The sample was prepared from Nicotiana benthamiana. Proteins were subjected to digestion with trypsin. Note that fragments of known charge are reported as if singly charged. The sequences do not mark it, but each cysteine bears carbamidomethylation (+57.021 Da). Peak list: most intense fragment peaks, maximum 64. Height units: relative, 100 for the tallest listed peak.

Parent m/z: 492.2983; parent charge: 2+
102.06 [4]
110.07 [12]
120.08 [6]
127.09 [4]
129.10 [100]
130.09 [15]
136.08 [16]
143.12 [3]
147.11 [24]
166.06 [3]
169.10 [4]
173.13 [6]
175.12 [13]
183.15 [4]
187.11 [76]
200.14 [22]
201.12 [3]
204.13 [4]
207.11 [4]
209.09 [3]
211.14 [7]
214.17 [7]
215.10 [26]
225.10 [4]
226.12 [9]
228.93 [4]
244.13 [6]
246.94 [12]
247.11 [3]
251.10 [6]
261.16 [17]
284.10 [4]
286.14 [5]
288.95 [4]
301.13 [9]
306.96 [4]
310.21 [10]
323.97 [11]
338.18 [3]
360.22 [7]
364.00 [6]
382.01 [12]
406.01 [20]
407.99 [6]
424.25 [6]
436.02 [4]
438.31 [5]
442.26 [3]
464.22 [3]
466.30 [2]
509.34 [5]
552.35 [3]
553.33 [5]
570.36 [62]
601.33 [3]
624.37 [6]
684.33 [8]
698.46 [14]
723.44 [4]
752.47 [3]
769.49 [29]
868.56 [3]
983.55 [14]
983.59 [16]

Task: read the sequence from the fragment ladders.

Precursor m/z = 492.2983, charge = 2+, neutral mass = 982.582 Da.

Reading the y ions from the C-terminus, with water plus a proton (19.018) as the start:
y1 147.11: +128.09 = K
y2 261.16: +114.05 = N
y3 360.22: +99.06 = V
y5 570.36: +210.14 = a mass that would fit L/I + P
y6 698.46: +128.10 = K
y7 769.49: +71.03 = A
y8 868.56: +99.07 = V
Last y ion to whole peptide (MH+): 115.03 = D

b-ion ladder, read starting at the N-terminus, from a single proton (1.007):
b2 215.10: +214.09 = a mass that would fit D + V
b3 286.14: +71.04 = A
b 624.37: +338.23 = unidentified residues
b 723.44: +99.07 = V
Whole peptide (MH+, less water) minus the last b ion: 242.14 = a mass that would fit E + L/I, or K + N

Sequence with mass gaps: DVAK[210.14]VNK.

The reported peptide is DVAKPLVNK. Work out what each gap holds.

PL weighs 210.137, for the gap of 210.14.
Whole peptide: calculated 982.581 Da, measured 982.582.

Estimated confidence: 99%
Ions assigned: y1-18 (129.10) | y1-17 (130.09) | y1 (147.11) | int(PL-28) (183.15) | a2 (187.11) | int(AK) (200.14) | int(PL) (211.14) | b2 (215.10) | y2-17 (244.13) | y2 (261.16) | b3 (286.14) | int(PLV) (310.21) | y3 (360.22) | int(PLVN) (424.25) | int(KPLV) (438.31) | y5-17 (553.33) | y5 (570.36) | b6 (624.37) | y6 (698.46) | b7 (723.44) | y7-17 (752.47) | y7 (769.49) | y8 (868.56) | parent (983.59)